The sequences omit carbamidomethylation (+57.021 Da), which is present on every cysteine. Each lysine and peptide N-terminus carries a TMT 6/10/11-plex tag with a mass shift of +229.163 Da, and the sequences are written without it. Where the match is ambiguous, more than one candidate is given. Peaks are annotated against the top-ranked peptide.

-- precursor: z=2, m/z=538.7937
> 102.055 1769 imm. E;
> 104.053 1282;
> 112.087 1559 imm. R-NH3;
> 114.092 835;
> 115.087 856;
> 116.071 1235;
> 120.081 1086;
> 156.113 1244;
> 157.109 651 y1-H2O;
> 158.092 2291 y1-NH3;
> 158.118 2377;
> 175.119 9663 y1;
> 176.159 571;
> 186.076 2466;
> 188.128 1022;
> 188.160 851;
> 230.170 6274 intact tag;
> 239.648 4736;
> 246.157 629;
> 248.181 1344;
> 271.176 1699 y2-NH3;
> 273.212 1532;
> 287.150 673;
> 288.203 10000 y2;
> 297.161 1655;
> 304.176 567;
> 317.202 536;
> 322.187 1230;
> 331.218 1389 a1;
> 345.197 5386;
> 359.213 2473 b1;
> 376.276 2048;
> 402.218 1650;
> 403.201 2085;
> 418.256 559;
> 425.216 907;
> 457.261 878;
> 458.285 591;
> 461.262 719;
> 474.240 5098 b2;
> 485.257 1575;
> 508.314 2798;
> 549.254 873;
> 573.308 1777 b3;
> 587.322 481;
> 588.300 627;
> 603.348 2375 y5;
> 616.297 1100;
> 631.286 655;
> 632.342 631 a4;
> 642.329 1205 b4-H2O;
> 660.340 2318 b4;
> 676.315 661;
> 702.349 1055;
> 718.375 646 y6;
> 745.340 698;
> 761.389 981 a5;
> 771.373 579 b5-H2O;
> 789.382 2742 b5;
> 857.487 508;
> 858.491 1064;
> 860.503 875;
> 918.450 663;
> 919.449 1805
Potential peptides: {"EDVSELR": "98%"}
Elemental formula: C42[13C]4H78N11[15N]O17; Theoretical neutral mass: 1075.5712 Da; Mass error: +1.5 ppm; Backbone bonds with an ion: 6 of 6; Protein match: Mediator of RNA polymerase II transcription subunit 28 (Med28, Q920D3); Position in protein: 113-119; Observed mass: 1075.573 Da; Residues whose order the peaks leave open: none

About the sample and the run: The specimen is from Mus musculus. Muscle cryosections lysed in SDS, filter-aided digestion with trypsin, TMT10plex labelling, IPG-IEF pH 3.7-4.9 peptide fractionation; nanoLC C18 with DMSO/formic acid gradient, Q Exactive data-dependent top-5 HCD. Sample details: strain: C57BL/6 background; material: tibialis anterior muscle; health: mixed: healthy and Duchenne muscular dystrophy models; time: 16 weeks of age; multiplexed genotypes: wild type, mdx, mdx52 (3 mice each); fraction: IEF fraction 17. The proteins were cleaved with trypsin. The instrument in this experiment was Q Exactive; ions were fragmented by HCD.